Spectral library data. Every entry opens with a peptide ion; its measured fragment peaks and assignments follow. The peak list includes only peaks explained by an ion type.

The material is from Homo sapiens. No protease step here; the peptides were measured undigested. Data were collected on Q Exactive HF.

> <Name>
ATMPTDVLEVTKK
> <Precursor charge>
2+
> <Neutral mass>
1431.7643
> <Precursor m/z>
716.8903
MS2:
[104.053,14%] <imm. M>
[129.102,2%] <y1-H2O>
[145.097,2%] <a2>
[147.113,2%] <y1>
[155.082,1%] <b2-H2O>
[171.113,2%] <PT-CO internal>
[173.092,4%] <b2>
[199.108,2%] <PT internal>
[286.122,5%] <b3-H2O>
[314.134,3%] <PTD internal>
[376.256,2%] <y3>
[413.204,2%] <PTDV internal>
[475.325,2%] <y4>
[556.320,2%] <y10-H2O++>
[604.367,3%] <y5>
[655.330,2%] <PTDVLE internal>
[816.519,4%] <y7>
[931.546,7%] <y8>
[1032.593,12%] <y9>
[1111.638,2%] <y10-H2O>
[1129.648,100%] <y10>
[1260.685,17%] <y11>
[1432.772,7%] <prec>
Conf.: confident, 99%

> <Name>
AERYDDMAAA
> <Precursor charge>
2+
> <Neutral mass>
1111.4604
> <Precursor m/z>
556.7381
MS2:
[84.046,4%] <imm. E-H2O>
[90.056,5%] <y1>
[102.056,4%] <imm. E>
[104.054,23%] <imm. M>
[143.082,17%] <y2-H2O>
[161.093,44%] <y2>
[173.093,5%] <a2>
[201.088,16%] <b2>
[635.282,10%] <b5>
[750.310,68%] <b6>
[881.352,100%] <b7>
[924.387,30%] <a8>
[952.385,83%] <b8>
Conf.: confident, 99%

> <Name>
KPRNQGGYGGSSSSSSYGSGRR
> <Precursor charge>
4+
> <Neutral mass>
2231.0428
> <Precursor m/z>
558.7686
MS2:
[478.733,1%] <y9++>
[554.266,1%] <prec-H2O++++>
[610.306,1%] <PRNQGG internal>
[701.991,2%] <y21+++>
[721.375,2%] <b7-NH3>
[738.404,4%] <b7>
[873.468,3%] <a8>
[901.468,4%] <b8>
[1043.488,4%] <y10>
[1130.518,5%] <y11>
[1217.550,4%] <y12>
[1274.573,10%] <y13>
[1313.588,2%] <y14-H2O>
[1331.595,33%] <y14>
[1494.658,6%] <y15>
[1551.679,5%] <y16>
[1608.704,3%] <y17>
[1850.791,1%] <y19>
[2006.906,4%] <y20>
[2085.938,11%] <y21-H2O>
[2103.957,100%] <y21>
[2232.048,24%] <prec>
Conf.: confident, 99%